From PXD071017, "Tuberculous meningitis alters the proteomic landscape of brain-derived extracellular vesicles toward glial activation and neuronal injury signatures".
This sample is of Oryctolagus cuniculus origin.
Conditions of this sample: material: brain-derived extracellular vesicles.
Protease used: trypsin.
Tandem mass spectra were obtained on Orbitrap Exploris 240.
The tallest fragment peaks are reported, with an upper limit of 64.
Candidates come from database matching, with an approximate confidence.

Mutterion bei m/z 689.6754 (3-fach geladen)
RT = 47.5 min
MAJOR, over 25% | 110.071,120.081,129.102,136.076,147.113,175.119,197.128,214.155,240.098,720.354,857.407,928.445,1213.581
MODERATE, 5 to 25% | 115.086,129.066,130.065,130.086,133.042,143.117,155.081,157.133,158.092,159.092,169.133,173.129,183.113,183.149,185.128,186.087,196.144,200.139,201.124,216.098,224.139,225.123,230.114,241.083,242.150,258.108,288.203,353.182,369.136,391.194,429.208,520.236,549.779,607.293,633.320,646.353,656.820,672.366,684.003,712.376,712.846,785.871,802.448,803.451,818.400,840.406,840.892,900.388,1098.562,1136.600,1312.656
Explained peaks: 110.071 = H immonium | 157.133 = internal-LA-CO | 158.092 = y1-NH3 | 173.129 = internal-SL-CO | 175.119 = y1 | 183.113 = internal-SL-H2O | 185.128 = internal-LA | 201.124 = internal-SL | 214.155 = a2 | 224.139 = b2-H2O | 225.123 = b2-NH3 | 230.114 = internal-QE-CO | 240.098 = internal-QE-H2O | 242.150 = b2 | 258.108 = internal-QE | 353.182 = b3-NH3 | 391.194 = y3 | 429.208 = y7++ | 520.236 = y4 | 549.779 = y10++ | 607.293 = y11++ | 633.320 = y5 | 656.820 = y12++ | 684.003 = prec-NH3+++ | 720.354 = y6 | 840.406 = y15-H2O++ | 840.892 = y15-NH3++ | 857.407 = y7 | 928.445 = y8 | 1098.562 = y10 | 1213.581 = y11 | 1312.656 = y12
Top hit: QLQQEQVDGLAHSLESER 99%
Calculated mass: 2066.0029 Da | Cleavages seen: 11 of 17 | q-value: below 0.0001 | Protein: Nuclear mitotic apparatus protein 1 (NUMA1, G1U6N8) | Location: 1142-1159 | Neutral mass: 2066.004 Da